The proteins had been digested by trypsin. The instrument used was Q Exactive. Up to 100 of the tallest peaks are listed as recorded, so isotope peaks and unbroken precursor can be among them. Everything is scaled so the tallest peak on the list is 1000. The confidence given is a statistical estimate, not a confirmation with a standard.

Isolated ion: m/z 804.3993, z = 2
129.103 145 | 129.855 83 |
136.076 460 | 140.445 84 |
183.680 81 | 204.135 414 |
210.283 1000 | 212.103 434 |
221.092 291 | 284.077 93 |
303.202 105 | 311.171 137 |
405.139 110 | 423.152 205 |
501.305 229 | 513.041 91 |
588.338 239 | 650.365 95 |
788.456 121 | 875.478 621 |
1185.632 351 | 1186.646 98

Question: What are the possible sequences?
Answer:
  YGSDPNVSTVSPTVGK [almost certain]

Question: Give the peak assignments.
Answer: 204.135 -> y2, 303.202 -> y3, 501.305 -> y5, 588.338 -> y6, 788.456 -> y8, 875.478 -> y9, 1185.632 -> y12, 221.092 -> b2, 423.152 -> b4, 129.103 -> y1-H2O, 405.139 -> b4-H2O, 212.103 -> int. PN, 311.171 -> int. PNV, 136.076 -> imm Y

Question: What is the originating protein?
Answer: Protein translocase subunit SecDF (secDF, O32047), residues 549 to 564.

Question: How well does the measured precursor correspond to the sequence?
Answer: The theoretical m/z is 804.3992, which gives an error of +0.1 ppm.